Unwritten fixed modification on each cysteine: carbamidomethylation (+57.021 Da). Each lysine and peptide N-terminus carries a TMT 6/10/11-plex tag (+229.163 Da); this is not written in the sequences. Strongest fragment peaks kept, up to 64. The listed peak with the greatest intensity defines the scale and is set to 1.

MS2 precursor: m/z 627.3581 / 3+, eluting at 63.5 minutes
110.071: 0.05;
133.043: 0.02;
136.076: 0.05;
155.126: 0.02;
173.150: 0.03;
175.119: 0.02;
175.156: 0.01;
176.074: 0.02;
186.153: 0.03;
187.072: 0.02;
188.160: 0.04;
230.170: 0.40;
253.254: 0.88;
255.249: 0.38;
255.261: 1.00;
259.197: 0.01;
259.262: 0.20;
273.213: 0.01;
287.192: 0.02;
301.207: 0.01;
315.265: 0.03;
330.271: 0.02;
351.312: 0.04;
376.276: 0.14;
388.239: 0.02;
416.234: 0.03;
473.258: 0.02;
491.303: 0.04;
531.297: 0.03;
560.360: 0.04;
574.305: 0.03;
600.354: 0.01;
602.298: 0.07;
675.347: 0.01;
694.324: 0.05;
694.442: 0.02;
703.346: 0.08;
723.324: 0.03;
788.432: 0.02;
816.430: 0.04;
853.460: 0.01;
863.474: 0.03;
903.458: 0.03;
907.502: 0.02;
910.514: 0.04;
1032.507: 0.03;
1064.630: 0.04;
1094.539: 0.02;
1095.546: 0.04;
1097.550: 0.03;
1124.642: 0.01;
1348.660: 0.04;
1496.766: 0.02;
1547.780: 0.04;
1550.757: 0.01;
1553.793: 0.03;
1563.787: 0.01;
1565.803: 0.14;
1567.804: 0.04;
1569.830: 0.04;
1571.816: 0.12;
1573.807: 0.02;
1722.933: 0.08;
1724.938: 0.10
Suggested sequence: GEGETISEKDK
Conf.: strong, 90%
Elemental formula: C72[13C]12H141N16[15N]3O28; Calculated monoisotopic mass: 1879.0507 Da; Matched intensity: 21%; Backbone bonds with an ion: 10 of 10; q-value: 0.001; From protein: DnaJ homolog subfamily A member 2 (MGAL_10B049415, A0A8B6CJG7); Location: 147-157; Organism: Mytilus galloprovincialis; Observed mass: 1879.052 Da; Order not fixed by the main ion series: none
Peak annotations:
  230.170 intact tag
  259.197 a1
  287.192 b1
  376.276 y1
  388.239 a2
  416.234 b2
  473.258 b3
  491.303 y2
  574.305 a4
  602.298 b4
  675.347 a5
  703.346 b5
  788.432 y10-H2O 2+
  816.430 b6
  903.458 b7
  1032.507 b8
  1064.630 y5

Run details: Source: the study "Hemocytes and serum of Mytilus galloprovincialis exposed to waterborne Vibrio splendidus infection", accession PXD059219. The sample comes from Mytilus galloprovincialis. Experimental condition: run type: fraction series; material: hemocytes; tmt mix: 5 control and 5 Vibrio splendidus infected pools; fraction: high pH fraction 3. Protease: trypsin. Tandem mass spectra were obtained on LTQ Orbitrap Elite.